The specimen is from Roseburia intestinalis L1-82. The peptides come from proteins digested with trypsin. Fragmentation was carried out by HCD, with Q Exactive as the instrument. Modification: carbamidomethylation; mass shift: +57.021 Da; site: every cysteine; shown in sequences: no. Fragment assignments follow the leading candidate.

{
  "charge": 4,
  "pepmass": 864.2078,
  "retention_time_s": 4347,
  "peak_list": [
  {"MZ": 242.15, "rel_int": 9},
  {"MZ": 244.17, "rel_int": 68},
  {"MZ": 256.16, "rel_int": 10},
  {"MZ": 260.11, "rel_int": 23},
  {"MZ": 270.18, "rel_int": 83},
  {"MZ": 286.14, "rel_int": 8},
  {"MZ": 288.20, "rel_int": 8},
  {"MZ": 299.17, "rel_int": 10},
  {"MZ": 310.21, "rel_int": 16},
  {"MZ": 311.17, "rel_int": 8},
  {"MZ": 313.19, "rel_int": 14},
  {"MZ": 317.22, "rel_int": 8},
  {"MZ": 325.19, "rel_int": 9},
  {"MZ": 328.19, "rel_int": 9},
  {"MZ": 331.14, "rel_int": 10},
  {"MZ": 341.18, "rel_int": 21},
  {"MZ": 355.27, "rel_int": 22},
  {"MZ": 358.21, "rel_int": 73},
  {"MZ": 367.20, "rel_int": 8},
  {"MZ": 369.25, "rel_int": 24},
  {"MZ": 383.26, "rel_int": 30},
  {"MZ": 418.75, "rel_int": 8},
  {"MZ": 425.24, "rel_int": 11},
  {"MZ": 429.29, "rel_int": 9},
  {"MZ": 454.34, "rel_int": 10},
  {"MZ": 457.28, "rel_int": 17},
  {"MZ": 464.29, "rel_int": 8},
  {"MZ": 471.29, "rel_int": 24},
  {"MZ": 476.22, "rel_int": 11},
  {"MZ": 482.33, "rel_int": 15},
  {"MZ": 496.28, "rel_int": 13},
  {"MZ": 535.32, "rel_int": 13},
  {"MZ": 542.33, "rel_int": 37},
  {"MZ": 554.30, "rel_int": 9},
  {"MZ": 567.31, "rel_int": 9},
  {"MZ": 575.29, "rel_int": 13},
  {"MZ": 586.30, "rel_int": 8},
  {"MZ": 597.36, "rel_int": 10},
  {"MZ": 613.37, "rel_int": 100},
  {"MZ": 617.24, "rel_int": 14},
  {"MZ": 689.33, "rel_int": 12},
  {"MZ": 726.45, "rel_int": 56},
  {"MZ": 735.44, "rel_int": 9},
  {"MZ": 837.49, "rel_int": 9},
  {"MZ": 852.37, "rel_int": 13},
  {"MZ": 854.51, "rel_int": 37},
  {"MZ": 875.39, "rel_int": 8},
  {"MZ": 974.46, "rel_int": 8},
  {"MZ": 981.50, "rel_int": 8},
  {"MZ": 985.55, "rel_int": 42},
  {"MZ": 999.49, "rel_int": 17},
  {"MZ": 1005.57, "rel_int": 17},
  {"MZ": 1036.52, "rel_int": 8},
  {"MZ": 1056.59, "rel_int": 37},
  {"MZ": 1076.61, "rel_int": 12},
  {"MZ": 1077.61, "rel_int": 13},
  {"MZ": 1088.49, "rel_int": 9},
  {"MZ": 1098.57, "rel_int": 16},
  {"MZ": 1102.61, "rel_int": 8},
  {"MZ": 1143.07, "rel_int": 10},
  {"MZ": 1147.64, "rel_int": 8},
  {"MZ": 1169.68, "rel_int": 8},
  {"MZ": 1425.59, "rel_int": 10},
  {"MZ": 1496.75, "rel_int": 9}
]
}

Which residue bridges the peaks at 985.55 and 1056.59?
Taking the difference yields 71.04, in agreement with alanine (A), residue mass 71.04.

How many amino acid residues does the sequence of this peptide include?
33 residues long.

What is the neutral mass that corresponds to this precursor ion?
3452.802 Da, the result of (m/z minus 1.00728) times 4.

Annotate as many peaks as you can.
242.15 = int(QI) | 244.17 = y2 | 256.16 = int(IAA) | 260.11 = int(MQ) | 270.18 = b3 | 286.14 = int(VDA) | 299.17 = int(NIA) | 313.19 = int(VVN) | 325.19 = int(LNP) | 328.19 = int(IVD) | 331.14 = int(AMQ) | 341.18 = y3-NH3 | 355.27 = a4 | 358.21 = y3 | 369.25 = int(GVIV) | 383.26 = b4 | 454.34 = a5 | 471.29 = y4 | 476.22 = int(KEAM[Oxidation]) | 482.33 = b5 | 542.33 = y5 | 597.36 = b6 | 613.37 = y6 | 726.45 = y7 | 837.49 = y8-NH3 | 854.51 = y8 | 985.55 = y9 | 999.49 = b10 | 1036.52 = b20++ | 1056.59 = y10 | 1098.57 = b11 | 1143.07 = b22++ | 1169.68 = y11

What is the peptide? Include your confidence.
IGVIVDADTDVVNDAVKEAM[Oxidation]VNIAMQIAALNPK
Confidence: 99%
Probable second peptide in the scan: VNPLFVPLVISNM[Oxidation]AAGNVSIAFGLK, charge 3, m/z 863.15; its peaks: 311.17 = b3 | 317.22 = y3 | 464.29 = y4 | 535.32 = y5 | 735.44 = y7 | 1005.57 = y10 | 1076.61 = y11 | 1147.64 = y12